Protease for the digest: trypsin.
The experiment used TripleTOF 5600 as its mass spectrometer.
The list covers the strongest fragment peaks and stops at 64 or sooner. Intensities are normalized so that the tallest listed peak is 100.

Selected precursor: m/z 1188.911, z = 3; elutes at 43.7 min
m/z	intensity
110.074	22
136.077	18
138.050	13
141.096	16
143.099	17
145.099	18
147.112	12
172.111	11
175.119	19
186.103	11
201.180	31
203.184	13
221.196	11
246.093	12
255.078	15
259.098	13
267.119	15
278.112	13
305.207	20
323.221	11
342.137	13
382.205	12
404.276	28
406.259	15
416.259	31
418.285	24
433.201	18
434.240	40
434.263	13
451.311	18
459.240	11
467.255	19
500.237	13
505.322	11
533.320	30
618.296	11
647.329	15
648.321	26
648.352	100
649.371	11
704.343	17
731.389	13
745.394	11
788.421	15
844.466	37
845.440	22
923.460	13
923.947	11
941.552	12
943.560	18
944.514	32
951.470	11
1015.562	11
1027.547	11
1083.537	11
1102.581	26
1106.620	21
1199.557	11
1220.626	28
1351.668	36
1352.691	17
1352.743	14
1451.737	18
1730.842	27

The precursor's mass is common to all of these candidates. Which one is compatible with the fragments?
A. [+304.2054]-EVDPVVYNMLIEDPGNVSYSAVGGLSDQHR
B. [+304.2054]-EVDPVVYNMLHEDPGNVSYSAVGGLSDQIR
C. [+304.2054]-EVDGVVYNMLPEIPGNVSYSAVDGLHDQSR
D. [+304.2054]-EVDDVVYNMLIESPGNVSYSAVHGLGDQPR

Answer: B
Ion types: b and y; matched: 9 for A, 19 for B, 4 for C and 4 for D.

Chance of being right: 0.99
Labelled peaks:
  110.07 imm. H
  136.08 imm. Y
  175.12 y1
  278.11 int(YN)
  406.26 a1
  416.26 y3
  434.26 b1
  505.32 a2
  533.32 b2
  648.35 b3
  704.34 int(PVVYNM)
  731.39 y6
  745.39 b4
  788.42 y7
  844.47 b5
  845.44 y8
  923.46 b13 2+
  944.51 y9
  1015.56 y10
  1102.58 y11
  1106.62 b7
  1220.63 b8
  1351.67 b9
  1352.69 y13
  1451.74 y14
  1730.84 b12